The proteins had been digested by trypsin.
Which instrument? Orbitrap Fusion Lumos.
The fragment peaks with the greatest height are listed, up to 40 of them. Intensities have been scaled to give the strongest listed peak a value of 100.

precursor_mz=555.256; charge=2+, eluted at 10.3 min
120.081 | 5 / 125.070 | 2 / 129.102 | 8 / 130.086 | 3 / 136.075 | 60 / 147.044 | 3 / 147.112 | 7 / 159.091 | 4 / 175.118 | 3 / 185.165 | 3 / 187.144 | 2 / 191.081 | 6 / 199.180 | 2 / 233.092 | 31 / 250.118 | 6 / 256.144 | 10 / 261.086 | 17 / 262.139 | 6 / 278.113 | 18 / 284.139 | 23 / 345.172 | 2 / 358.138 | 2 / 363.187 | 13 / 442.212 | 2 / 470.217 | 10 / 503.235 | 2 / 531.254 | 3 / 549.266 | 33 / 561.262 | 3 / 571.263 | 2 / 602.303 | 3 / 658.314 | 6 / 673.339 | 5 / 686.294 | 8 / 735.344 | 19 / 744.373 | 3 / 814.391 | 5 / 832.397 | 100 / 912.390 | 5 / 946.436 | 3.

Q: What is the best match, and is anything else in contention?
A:
1. YNPWWTDK (prob. 0.99)

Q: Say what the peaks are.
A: 129.102: y1-H2O | 130.086: y1-NH3 | 136.075: imm(Y) | 147.112: y1 | 159.091: imm(W) | 250.118: a2 | 256.144: internal PW-CO | 261.086: b2-NH3 | 262.139: y2 | 278.113: b2 | 284.139: internal PW | 345.172: y3-H2O | 358.138: b3-NH3 | 363.187: y3 | 470.217: internal PWW | 531.254: y4-H2O | 549.266: y4 | 571.263: internal PWWT | 686.294: internal PWWTD | 735.344: y5 | 814.391: y6-H2O | 832.397: y6 | 946.436: y7